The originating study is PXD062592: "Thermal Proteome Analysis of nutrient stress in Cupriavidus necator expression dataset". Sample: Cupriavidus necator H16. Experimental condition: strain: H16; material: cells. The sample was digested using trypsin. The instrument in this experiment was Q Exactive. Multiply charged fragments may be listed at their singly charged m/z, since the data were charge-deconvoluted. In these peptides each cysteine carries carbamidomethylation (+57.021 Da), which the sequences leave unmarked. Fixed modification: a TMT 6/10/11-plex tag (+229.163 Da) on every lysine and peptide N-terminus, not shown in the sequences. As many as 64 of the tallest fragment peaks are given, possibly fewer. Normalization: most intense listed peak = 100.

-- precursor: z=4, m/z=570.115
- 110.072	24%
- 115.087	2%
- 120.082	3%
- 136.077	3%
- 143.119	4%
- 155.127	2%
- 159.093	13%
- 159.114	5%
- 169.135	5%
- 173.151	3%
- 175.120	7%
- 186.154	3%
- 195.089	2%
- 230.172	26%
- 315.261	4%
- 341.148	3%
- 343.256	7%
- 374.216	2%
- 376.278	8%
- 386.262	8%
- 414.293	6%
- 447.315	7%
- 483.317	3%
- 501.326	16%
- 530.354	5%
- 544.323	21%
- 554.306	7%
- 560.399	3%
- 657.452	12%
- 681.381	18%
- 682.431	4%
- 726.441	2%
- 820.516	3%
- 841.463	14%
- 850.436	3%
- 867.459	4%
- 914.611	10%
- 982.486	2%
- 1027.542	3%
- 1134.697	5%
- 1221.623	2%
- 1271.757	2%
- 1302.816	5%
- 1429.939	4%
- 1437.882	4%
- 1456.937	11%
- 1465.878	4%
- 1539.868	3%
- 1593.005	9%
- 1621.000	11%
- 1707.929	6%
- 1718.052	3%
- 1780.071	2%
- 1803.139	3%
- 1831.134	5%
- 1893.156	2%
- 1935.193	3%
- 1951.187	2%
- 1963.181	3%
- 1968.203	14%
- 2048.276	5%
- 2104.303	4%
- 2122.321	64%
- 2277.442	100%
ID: IVKDGKEYPLAK
P(correct): 0.90
Other contenders: none
Elemental formula: C95[13C]16H185N19[15N]4O26
Calculated mass: 2276.4279 Da
Cleavages seen: 7 of 11
Precursor neutral mass: 2276.431 Da
Stretches of unproven order: V2-D4, G5-E7
Fragment matches:
imm Y	136.077
tag ion	230.172
a1	315.261
b1	343.256
y1	376.278
y2	447.315
y3	560.399
y4	657.452
y5	820.516
b4	914.611
a8	1593.005
b8	1621.000
b9	1718.052
a10	1803.139
b10	1831.134
y11	1935.193
precursor	2277.442